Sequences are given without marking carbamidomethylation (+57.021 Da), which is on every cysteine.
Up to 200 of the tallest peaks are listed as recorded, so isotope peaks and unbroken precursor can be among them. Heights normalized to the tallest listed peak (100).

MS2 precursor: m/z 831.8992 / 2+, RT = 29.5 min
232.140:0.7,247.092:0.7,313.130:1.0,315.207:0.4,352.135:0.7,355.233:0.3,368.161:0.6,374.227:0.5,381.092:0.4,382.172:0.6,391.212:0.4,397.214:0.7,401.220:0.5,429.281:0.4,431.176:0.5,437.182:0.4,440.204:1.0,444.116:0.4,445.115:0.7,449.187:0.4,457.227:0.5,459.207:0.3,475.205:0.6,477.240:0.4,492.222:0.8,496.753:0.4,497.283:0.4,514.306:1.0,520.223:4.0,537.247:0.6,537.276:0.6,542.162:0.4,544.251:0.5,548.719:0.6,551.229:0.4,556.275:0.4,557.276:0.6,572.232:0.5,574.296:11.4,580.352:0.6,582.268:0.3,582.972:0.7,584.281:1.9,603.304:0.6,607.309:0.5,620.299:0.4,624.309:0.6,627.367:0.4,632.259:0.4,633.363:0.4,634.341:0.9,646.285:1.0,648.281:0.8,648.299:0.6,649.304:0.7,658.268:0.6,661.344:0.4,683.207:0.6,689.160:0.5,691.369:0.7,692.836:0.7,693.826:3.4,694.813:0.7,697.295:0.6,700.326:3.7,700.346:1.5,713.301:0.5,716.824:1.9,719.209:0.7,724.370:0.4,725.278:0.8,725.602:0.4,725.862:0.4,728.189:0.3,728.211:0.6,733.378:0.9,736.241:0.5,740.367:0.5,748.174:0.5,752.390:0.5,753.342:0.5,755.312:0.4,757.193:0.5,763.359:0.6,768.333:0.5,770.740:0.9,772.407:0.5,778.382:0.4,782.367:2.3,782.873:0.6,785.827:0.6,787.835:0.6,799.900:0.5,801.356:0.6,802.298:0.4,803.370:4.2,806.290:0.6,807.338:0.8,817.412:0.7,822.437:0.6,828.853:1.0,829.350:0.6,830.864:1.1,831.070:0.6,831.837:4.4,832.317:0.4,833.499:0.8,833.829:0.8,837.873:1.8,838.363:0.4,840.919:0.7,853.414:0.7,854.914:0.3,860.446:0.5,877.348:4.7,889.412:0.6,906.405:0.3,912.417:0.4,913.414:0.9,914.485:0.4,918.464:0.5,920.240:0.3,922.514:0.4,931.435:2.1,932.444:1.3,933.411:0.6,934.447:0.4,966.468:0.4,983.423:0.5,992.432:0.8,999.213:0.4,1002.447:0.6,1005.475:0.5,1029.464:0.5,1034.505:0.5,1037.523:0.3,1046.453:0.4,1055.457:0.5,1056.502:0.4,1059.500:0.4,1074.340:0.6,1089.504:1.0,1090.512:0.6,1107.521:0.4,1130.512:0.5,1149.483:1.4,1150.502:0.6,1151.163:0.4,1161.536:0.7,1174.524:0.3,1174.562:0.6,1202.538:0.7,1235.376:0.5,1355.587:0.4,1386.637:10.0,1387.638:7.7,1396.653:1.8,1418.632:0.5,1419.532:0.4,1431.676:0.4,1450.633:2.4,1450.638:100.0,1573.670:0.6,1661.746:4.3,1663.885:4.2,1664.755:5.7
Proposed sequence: VIPGFM[Oxidation]AQGGDPSGTGR, probability 90%
PTMs: oxidation on M6 | Theoretical neutral mass: 1661.7832 Da | Intensity explained: 59% | Backbone bonds with an ion: 9 of 16 | Source protein: Peptidyl-prolyl cis-trans isomerase (CCNA_01655, A0A0H3C7Y1) | Protein's organism: Caulobacter vibrioides | Stretches of unproven order: P3-F5, G9-D11, S13-T15, G16-R17
Marked peaks:
1450.64: y15
574.30: y6
1386.64: y15-64
1387.64: y15-64 M+1
803.37: y9
520.22: int(PGFM[Oxidation]A)
782.37: y16^2+
931.44: y10
716.82: y15-18^2+
1149.48: y12
932.44: y10 M+1
514.31: b5
1089.50: b11
913.41: y10-18
648.28: int(PGFM[Oxidation]AQ)
352.14: int(GFM[Oxidation])
232.14: y2
557.28: y6-17
1002.45: y11
1090.51: b11 M+1
782.87: y16^2+ M+1
860.45: b8
799.90: parent-64^2+
477.24: y5
556.28: y6-18
449.19: int(PGFM[Oxidation])
1431.68: b15
661.34: b6

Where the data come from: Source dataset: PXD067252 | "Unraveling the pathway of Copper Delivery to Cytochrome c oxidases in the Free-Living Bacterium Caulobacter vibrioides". The sample under study is from Caulobacter vibrioides NA1000. Conditions of this sample: strain: NA1000; material: whole cells. Cleavage enzyme: trypsin. The instrument used was timsTOF Pro.